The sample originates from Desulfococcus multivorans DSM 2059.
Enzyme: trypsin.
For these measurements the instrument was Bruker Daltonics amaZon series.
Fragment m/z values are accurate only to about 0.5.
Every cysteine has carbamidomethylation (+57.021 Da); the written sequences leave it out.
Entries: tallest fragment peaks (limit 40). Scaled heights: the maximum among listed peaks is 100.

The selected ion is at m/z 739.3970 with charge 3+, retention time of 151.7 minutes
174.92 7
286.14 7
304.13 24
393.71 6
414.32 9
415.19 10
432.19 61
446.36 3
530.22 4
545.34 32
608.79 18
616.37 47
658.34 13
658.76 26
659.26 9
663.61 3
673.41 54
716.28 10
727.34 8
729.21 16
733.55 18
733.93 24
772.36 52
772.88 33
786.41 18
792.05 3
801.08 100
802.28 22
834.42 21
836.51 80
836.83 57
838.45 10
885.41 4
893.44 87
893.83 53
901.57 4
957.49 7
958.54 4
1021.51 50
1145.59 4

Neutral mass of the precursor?
2215.169 Da = 3 × (m/z − 1.00728).

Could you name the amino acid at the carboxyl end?
Arginine [R].

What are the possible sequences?
MPSAVGYQPTLAVDLGALQER (99%)

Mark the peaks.
286.14  y2-H2O
304.13  y2
393.71  y7 2+
414.32  y3-H2O
415.19  y3-NH3
432.19  y3
545.34  y4
608.79  b12 2+
616.37  y5
658.76  b13 2+
673.41  y6
716.28  b14 2+
733.55  parent-H2O 3+
772.36  b15 2+
786.41  y7
792.05  b16-H2O 2+
801.08  b16 2+
834.42  b8
836.51  b17 2+
893.44  b18 2+
901.57  y8
957.49  b19 2+
1021.51  b20 2+
1145.59  b11

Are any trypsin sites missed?
No, none.

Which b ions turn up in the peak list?
b8, b11, b12, b13, b14, b15, b16, b17, b18, b19 and b20.